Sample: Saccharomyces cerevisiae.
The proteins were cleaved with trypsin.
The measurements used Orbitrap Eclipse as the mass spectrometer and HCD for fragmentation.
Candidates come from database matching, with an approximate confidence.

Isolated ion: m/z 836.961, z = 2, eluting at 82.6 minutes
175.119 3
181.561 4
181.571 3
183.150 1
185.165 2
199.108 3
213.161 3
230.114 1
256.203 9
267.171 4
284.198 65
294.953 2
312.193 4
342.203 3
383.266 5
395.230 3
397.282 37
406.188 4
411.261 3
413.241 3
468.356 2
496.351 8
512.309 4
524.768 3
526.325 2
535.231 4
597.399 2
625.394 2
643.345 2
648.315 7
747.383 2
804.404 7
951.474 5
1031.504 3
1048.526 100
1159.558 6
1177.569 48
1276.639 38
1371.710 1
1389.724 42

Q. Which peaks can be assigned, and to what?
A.
* 175.119 = y1
* 406.188 = y3
* 535.231 = y4
* 648.315 = y5
* 747.383 = y6
* 804.404 = y7
* 951.474 = y8
* 1048.526 = y9
* 524.768 = y9++
* 1177.569 = y10
* 1276.639 = y11
* 1389.724 = y12
* 284.198 = b2
* 397.282 = b3
* 496.351 = b4
* 625.394 = b5
* 1031.504 = y9-NH3
* 1159.558 = y10-H2O
* 1371.710 = y12-H2O
* 267.171 = b2-NH3
* 256.203 = a2
* 468.356 = a4
* 597.399 = a5
* 185.165 = internal LV-CO
* 213.161 = internal LV
* 342.203 = internal LVE
* 383.266 = internal K(+42.01)LV
* 512.309 = internal K(+42.01)LVE
* 643.345 = internal PFGVLE

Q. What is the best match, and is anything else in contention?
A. LK(+42.01)LVEPFGVLEC(+57.02)AR
Posterior probability: 0.99

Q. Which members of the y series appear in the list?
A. y1, y3, y4, y5, y6, y7, y8, y9, y10, y11 and y12.